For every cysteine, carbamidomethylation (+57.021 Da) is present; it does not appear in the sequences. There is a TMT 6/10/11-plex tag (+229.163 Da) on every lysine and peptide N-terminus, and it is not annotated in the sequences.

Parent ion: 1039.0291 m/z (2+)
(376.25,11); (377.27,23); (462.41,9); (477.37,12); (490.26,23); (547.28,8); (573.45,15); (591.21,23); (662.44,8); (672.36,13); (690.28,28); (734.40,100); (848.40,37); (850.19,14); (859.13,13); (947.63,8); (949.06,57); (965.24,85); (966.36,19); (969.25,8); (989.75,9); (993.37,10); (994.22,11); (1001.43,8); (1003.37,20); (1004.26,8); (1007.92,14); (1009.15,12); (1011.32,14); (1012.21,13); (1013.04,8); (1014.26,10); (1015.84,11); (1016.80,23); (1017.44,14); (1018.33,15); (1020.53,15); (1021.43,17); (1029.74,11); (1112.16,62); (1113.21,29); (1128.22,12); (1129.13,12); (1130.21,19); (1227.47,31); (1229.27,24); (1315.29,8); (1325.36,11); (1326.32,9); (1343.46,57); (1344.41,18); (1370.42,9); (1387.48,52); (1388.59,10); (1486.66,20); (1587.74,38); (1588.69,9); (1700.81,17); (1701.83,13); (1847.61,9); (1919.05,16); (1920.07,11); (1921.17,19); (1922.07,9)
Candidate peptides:
  FITVCDYTNPCTK [99%]
Modifications: only the fixed ones; Molecular formula: C86[13C]8H147N19[15N]2O27S2; Calculated monoisotopic mass: 2076.0426 Da; Matched intensity: 66%; Bond coverage: 11 of 12; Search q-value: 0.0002; Residues whose order the peaks leave open: P10-C11
Assigned peaks: 734.40 (y4); 965.24 (b6); 1112.16 (y7); 1343.46 (b9); 949.06 (y6); 1387.48 (y9); 1587.74 (y11); 848.40 (y5); 1227.47 (y8); 1113.21 (y7 iso1); 690.28 (b4); 591.21 (b3); 377.27 (b1); 490.26 (b2); 1486.66 (y10); 966.36 (b6 iso1); 1344.41 (b9 iso1); 1700.81 (y12); 850.19 (b5); 672.36 (b4-H2O); 1701.83 (y12 iso1); 477.37 (y2); 376.25 (y1); 1029.74 (p-H2O^2+); 1388.59 (y9 iso1); 1370.42 (y9-NH3); 462.41 (a2); 1588.69 (y11 iso1); 662.44 (a4)

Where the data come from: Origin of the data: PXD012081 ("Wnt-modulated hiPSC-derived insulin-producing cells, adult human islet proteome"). Sample: Homo sapiens. Conditions of this sample: run type: fraction series; material: hiPSC-derived pancreatic endocrine cells and adult pancreatic islets (mixed in TMT pool); extract: basic pH reversed-phase peptide fraction. The protease here was trypsin. MS instrument: Orbitrap Fusion | fragmentation: CID. Expect fragment mass errors of up to 0.5 m/z.